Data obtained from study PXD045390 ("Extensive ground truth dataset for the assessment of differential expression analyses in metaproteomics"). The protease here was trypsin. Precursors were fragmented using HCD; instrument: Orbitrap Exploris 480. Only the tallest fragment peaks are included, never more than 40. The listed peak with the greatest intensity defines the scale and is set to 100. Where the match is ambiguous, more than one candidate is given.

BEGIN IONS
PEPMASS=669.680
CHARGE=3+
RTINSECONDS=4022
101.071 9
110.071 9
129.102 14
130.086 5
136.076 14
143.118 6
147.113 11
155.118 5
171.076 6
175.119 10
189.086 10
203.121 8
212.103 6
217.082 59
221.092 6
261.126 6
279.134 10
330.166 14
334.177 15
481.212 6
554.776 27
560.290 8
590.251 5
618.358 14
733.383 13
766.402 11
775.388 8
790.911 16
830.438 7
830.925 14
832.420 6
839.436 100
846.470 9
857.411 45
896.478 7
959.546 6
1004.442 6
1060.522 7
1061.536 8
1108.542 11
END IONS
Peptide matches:
#1 TDLPGGNHQQLLDSIRDK (prob. 90%)
Modified residues: none
Formula: C84H139N27O30
Theoretical neutral mass: 2006.0181 Da
Cleavages seen: 8 of 17
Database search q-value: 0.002
Precursor neutral mass: 2006.018 Da
Residues the ladder does not order: T1-D2, G5-Q10, S14-D17
What each peak is:
  147.113 y1
  618.358 y5
  733.383 y6
  846.470 y7
  959.546 y8
  790.911 y14^2
  839.436 y15^2
  217.082 b2
  330.166 b3
  129.102 y1-H2O
  130.086 y1-NH3
  830.438 y15-H2O^2
  830.925 y15-NH3^2
  189.086 a2
  212.103 int(PGG)
  101.071 immonium Q
  110.071 immonium H
Looks chimeric with: GYIM[Oxidation]PGLGDAGDR (2+), giving y1 175.119, b2 221.092, b3 334.177, b4 481.212, y6 590.251, y9 857.411, y10 1004.442